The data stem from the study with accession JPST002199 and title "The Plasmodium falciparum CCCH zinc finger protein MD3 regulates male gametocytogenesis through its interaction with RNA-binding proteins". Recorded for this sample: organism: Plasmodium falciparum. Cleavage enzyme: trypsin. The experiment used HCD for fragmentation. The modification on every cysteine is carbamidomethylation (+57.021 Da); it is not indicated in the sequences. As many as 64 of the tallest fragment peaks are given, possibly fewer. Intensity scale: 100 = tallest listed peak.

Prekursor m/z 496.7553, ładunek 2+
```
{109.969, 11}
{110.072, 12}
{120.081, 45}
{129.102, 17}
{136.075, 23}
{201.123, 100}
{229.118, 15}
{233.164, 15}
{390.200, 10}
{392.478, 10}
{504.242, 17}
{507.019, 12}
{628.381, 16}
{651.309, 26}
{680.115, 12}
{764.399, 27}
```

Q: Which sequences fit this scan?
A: DILFNNEK
ID confidence: 99%

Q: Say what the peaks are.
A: 390.200 -> y3 | 504.242 -> y4 | 651.309 -> y5 | 764.399 -> y6 | 229.118 -> b2 | 129.102 -> y1-H2O | 201.123 -> a2 | 120.081 -> imm F

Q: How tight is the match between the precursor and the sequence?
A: The m/z calculates to 496.7560, so the error is -1.4 ppm.

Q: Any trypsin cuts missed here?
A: Zero missed sites.